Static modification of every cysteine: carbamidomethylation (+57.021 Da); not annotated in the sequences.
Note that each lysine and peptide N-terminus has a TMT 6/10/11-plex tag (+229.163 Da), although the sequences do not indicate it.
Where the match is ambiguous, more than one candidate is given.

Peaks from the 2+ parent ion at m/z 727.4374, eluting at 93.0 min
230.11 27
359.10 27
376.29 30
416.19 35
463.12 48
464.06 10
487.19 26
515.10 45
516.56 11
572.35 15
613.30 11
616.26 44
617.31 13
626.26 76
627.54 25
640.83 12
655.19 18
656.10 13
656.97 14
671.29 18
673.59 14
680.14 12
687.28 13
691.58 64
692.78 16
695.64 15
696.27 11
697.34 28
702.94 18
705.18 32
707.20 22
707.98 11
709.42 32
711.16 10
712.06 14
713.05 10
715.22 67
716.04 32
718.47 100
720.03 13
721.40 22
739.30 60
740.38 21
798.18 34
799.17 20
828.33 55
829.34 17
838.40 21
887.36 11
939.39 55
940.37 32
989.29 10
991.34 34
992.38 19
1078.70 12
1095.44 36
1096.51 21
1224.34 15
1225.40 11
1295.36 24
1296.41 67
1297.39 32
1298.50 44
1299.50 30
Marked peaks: 376.29 = y1; 463.12 = y2; 626.26 = y3; 739.30 = y4; 838.40 = y5; 939.39 = y6; 1095.44 = y8; 416.19 = b2; 515.10 = b3; 616.26 = b4; 715.22 = b5; 828.33 = b6; 991.34 = b7; 697.34 = b5-H2O; 487.19 = a3; 687.28 = a5; 359.10 = b1 or y1-NH3; 718.47 = precursor-H2O++; 464.06 = y2 M+1; 617.31 = b4 M+1; 716.04 = b5 M+1; 740.38 = y4 M+1; 829.34 = b6 M+1; 940.37 = y6 M+1; 992.38 = b7 M+1; 1096.51 = y8 M+1
Candidate peptides:
* EGVTVLYSK: 0.99
PTMs: only the fixed ones; Elemental formula: C61[13C]8H114N12[15N]2O19; Precursor mass error: +0.6 ppm; Intensity explained: 55%; Bonds covered: 8 of 8; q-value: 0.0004; Protein: HECT-type E3 ubiquitin transferase (Herc1, E9PZP8); Taxon: Mus musculus

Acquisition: The study covers Homo sapiens and Mus musculus. Urea lysis, reduction/alkylation, methanol-chloroform precipitation, LysC/trypsin digestion, TMT10-plex labelling, basic-pH reversed-phase fractionation (12 fractions), nanoLC C18 with SPS-MS3 on an Orbitrap Fusion. Sample conditions: material: hippocampus; tmt channels: Ubqln2 knockout and wild type littermates mixed; method: TMT10-plex SPS-MS3, Orbitrap Fusion; fraction: 10. The enzyme used for digestion was trypsin. Peptides were fragmented with CID. MS2 resolution: low (0.5 m/z tolerance).